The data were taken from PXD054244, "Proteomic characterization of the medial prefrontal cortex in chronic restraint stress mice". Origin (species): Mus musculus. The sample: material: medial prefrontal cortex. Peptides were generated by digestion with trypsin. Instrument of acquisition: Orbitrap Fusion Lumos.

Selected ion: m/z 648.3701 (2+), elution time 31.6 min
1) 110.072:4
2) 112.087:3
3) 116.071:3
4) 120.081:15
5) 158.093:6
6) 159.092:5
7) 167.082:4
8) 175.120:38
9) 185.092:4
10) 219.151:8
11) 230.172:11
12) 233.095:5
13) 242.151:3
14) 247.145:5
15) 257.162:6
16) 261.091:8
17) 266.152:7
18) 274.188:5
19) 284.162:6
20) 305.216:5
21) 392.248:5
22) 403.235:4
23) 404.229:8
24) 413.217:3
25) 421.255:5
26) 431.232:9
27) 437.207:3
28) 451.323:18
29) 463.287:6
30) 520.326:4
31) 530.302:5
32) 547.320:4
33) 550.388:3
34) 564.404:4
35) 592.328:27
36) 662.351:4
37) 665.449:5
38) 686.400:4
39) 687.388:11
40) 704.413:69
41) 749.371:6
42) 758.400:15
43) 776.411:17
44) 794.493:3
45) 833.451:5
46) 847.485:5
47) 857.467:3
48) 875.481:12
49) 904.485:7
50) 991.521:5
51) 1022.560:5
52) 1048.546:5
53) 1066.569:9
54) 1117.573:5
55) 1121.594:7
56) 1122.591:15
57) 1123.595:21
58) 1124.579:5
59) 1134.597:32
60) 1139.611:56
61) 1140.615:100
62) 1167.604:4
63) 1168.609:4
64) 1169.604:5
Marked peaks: y1 +R (175.120) | y2 +V (274.188) | y3 +F (421.255) | y4 +V (520.326) | y6 +PS (704.413) | y7 +E (833.451) | y8 +A (904.485) | b1 +[TMTpro]-S (392.248) | b2 +A (463.287) | b3 +E (592.328) | b5 +PS (776.411) | b6 +V (875.481) | b7 +F (1022.560) | y1-NH3 (158.093) | y2-NH3 (257.162) | y3-NH3 (404.229) | y6-H2O (686.400) | y6-NH3 (687.388) | b5-H2O (758.400) | b6-H2O (857.467) | a6 (847.485) | int PSV-H2O (266.152) | int PSV (284.162) | int PSVF (431.232) | int PSVFV (530.302) | immonium R-NH3 (112.087) | immonium F (120.081) | cleaved tag (305.216)
Leading candidate: [TMTpro]-SAEPSVFVR
Est. probability: 0.99
Mods: a TMTpro tag on the N-terminus
Formula: C52[13C]7H95N13[15N]2O17
Calculated mass: 1294.7206 Da
Bonds covered: 7 of 8
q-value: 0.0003